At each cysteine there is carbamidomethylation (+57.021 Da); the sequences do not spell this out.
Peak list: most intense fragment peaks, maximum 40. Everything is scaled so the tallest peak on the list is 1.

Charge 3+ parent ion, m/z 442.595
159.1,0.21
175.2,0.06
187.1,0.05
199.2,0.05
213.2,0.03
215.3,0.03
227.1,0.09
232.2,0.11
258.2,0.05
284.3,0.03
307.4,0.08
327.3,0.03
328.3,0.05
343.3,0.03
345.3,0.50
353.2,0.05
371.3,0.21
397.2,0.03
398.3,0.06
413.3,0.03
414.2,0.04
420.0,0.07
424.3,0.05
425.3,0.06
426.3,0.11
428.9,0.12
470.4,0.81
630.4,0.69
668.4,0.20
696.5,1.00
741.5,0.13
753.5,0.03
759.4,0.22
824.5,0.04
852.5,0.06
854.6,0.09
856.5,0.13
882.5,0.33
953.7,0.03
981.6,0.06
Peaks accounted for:
mz,ion
175.2,y1 +R
232.2,y2 +G
345.3,y3 +L
630.4,y5 +WV
759.4,y6 +E
856.5,y7 +P
428.9,y7²⁺
371.3,b3 +RLT
470.4,b4 +V
284.3,b5²⁺ +P
696.5,b6 +E
882.5,b7 +W
981.6,b8 +V
327.3,y3-H2O
328.3,y3-NH3
426.3,y4-H2O
741.5,y6-H2O
353.2,b3-H2O
343.3,a3
668.4,a6
854.6,a7
159.1,imm W
Peptide candidates: {"RLTVPEWVLGR": "99%"}
Explained intensity: 85%
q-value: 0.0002
Neutral mass: 1324.763 Da
Order not shown by the fragments: R1-T3

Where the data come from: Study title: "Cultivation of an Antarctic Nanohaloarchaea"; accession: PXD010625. Experimental condition: run type: fraction series; organism: Candidatus Nanohaloarchaeum antarcticus with Halorubrum lacusprofundi (enrichment co-culture); material: cells (whole cell protein extract); extract: SDS-PAGE gel slice, in-gel trypsin digest; fraction: gel slice 52-95 kDa. Proteins were subjected to digestion with trypsin. Instrument = Orbitrap Fusion Lumos. Fragment tolerance: 0.5 m/z.